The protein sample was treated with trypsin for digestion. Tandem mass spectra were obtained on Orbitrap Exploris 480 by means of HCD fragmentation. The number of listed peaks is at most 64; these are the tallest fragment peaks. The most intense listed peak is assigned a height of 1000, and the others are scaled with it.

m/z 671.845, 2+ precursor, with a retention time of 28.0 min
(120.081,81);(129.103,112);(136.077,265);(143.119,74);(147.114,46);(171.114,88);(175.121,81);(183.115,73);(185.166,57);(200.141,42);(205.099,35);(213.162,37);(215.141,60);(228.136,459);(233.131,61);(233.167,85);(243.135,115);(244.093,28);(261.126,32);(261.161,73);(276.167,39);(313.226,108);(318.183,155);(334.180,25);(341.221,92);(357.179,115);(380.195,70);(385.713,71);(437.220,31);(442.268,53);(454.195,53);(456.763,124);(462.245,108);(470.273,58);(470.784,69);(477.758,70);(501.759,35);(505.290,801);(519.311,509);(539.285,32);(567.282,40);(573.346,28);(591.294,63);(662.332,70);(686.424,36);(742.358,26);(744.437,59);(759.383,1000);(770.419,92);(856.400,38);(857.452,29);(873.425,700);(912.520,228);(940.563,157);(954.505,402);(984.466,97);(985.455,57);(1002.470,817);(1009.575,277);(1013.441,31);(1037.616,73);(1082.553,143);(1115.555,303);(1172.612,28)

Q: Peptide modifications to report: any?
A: No, there is none to report.

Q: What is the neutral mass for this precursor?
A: 1341.675 Da, i.e. (m/z − 1.00728) × 2.

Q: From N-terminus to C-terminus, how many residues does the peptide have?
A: It has 12 residues.

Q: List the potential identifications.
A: AGVIENPAEWTR - 0.99

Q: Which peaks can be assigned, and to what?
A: 175.121 [y(1)], 276.167 [y(2)], 462.245 [y(3)], 591.294 [y(4)], 662.332 [y(5)], 759.383 [y(6)], 380.195 [y(6)^2+], 873.425 [y(7)], 437.220 [y(7)^2+], 1002.470 [y(8)], 1115.555 [y(9)], 228.136 [b(3)], 341.221 [b(4)], 742.358 [y(6)-NH3], 856.400 [y(7)-NH3], 984.466 [y(8)-H2O], 985.455 [y(8)-NH3], 567.282 [b(6)-NH3], 200.141 [a(3)], 313.226 [a(4)], 185.166 [int. VI-CO], 213.162 [int. VI], 215.141 [int. IE-CO], 243.135 [int. IE], 244.093 [int. EN], 357.179 [int. IEN]